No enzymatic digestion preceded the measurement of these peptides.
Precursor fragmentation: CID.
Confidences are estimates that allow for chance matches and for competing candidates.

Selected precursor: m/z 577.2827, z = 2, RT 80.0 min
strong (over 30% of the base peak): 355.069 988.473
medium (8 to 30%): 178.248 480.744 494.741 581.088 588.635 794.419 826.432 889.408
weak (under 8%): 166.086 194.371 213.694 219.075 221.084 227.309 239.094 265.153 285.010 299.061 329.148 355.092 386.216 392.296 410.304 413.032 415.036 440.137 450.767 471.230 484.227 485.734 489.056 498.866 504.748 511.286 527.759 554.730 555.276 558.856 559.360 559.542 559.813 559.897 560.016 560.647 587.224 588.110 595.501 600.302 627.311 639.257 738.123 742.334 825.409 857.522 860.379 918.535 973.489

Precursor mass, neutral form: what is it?
Computed: 1152.551 Da. Method: (m/z − 1.00728) × 2.

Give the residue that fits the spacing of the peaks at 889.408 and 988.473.
Gap 99.065: valine (V), residue mass 99.068.

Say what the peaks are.
166.086 [y1]; 265.153 [y2]; 627.311 [b5]; 742.334 [b6]; 889.408 [b7]; 988.473 [b8]; 494.741 [b8^2+]; 485.734 [b8-H2O^2+]

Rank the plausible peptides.
KSFTYDFVF (prob. 95%)
Another precursor seems to contribute: TLDPQTGLFY, charge 2, m/z 577.79; its peaks: 329.148 [y2]; 555.276 [b5]; 600.302 [y5]; 825.409 [y7]; 826.432 [b8]; 973.489 [b9]